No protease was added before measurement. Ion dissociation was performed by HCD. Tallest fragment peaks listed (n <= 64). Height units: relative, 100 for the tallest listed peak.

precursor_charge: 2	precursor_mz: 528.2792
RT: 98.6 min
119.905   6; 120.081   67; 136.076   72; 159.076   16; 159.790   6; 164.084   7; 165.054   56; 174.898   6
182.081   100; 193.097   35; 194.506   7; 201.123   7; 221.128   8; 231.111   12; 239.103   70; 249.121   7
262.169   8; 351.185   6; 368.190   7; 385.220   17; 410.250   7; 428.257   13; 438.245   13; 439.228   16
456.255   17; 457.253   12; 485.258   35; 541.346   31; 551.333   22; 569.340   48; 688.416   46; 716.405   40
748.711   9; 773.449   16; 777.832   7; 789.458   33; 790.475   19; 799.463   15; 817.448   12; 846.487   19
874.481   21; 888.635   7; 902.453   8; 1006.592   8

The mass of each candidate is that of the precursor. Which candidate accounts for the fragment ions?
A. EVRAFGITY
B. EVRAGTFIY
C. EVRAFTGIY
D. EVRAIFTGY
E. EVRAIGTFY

EVRAIFTGY, candidate D. b and y ions matched to peaks: 4 for A, 4 for B, 4 for C, 8 for D and 5 for E.

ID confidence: 99%
Assigned peaks:
immonium F 120.081
immonium Y 136.076
int(TG) 159.076
y1 182.081
a2 201.123
int(FT-CO) 221.128
int(FT-H2O) 231.111
y2 239.103
int(FT) 249.121
b3-NH3 368.190
b3 385.220
b4-H2O 438.245
b4-NH3 439.228
b4 456.255
a5 541.346
b5-H2O 551.333
b5 569.340
a6 688.416
b6 716.405
a7 789.458
b7 817.448
a8 846.487
b8 874.481